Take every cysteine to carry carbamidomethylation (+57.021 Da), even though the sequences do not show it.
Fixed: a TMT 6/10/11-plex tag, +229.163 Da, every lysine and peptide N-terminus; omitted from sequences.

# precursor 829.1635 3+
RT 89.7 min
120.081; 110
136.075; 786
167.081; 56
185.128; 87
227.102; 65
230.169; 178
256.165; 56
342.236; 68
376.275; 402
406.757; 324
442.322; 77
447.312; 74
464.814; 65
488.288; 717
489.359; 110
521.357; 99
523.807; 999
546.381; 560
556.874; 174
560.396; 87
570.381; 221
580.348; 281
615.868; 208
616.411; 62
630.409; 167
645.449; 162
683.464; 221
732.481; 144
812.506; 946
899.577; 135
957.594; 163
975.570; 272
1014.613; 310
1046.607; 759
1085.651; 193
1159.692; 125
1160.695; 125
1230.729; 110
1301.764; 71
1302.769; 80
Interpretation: LVQIEYALAAVAGGAPSVGIK
P(correct): 99%
Competing matches: none found
Molecular formula: C109[13C]8H195N25[15N]2O31; Error: -1.4 ppm; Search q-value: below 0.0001; Protein match: Proteasome subunit alpha type-2 (Psma2, P49722); Protein's organism: Mus musculus; Precursor neutral mass: 2484.469 Da; Order not fixed by the main ion series: L1-V2, G14-P16
Peak labels:
120.081; 110 ?
136.075; 786 imm Y
167.081; 56 ?
185.128; 87 internal-AL
227.102; 65 ?
230.169; 178 tag ion
256.165; 56 internal-ALA
342.236; 68 ?
376.275; 402 y1
406.757; 324 y6-NH3^2
442.322; 77 b2
447.312; 74 ?
464.814; 65 ?
488.288; 717 ?
489.359; 110 y2
521.357; 99 ?
523.807; 999 ?
546.381; 560 y3
556.874; 174 ?
560.396; 87 ?
570.381; 221 b3
580.348; 281 ?
615.868; 208 ?
616.411; 62 ?
630.409; 167 ?
645.449; 162 y4
683.464; 221 b4
732.481; 144 y5
812.506; 946 b5
899.577; 135 ?
957.594; 163 y8
975.570; 272 b6
1014.613; 310 y9
1046.607; 759 b7
1085.651; 193 y10
1159.692; 125 b8
1160.695; 125 b8 M+1
1230.729; 110 b9
1301.764; 71 b10
1302.769; 80 b10 M+1

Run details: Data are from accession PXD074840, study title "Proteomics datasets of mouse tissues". Organism: Mus musculus. Experimental condition: strain: C57BL/6N; sex: male and female mixed in TMT set. The peptides result from digestion with trypsin. Precursors were fragmented using HCD; instrument: Orbitrap Exploris 240.